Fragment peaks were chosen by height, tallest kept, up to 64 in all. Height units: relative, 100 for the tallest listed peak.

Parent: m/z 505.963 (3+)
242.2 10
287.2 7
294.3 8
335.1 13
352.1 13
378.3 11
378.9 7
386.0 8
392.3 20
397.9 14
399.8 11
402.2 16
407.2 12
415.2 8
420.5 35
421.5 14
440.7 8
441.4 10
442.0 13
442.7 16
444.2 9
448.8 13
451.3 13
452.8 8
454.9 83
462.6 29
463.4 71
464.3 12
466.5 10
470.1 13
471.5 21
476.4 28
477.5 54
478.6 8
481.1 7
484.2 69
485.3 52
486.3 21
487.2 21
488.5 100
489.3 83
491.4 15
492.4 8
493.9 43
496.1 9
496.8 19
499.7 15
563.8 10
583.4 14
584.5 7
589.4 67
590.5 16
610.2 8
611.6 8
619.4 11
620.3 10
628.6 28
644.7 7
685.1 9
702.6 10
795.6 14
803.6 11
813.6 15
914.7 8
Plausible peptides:
1. LQEVIETLLSLEK picked at isotope +1 (prob. 0.90)
2. LKEIAFPKAEELK (prob. 0.05)
Another sequence also explains some of the peaks.
Share of listed intensity explained: 25%
Cleavages seen: 7 of 12
Residues the ladder does not order: L1-Q2, E3-I5, S10-E12
Fragment annotation for the first candidate: 242.2 b2+; 352.1 y6++; 407.2 b7++; 454.9 b8-H2O++; 476.4 y4+; 499.7 prec-H2O+++; 563.8 b10++ or y10-H2O++; 583.4 b5+; 589.4 y5+; 590.5 y5+ isotope; 611.6 b11-H2O++; 685.1 b12++; 702.6 y6+; 803.6 y7+; 813.6 b7+; 914.7 y8-H2O+

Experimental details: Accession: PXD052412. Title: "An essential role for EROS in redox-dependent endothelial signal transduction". The specimen is from Homo sapiens. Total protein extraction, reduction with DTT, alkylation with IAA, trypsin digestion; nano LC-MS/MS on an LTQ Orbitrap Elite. Sample details: strain: HUVEC; material: cells. The digest was prepared with trypsin. Instrument used: LTQ Orbitrap Elite. Fragmentation used: CID. Expect fragment mass errors of up to 0.5 m/z.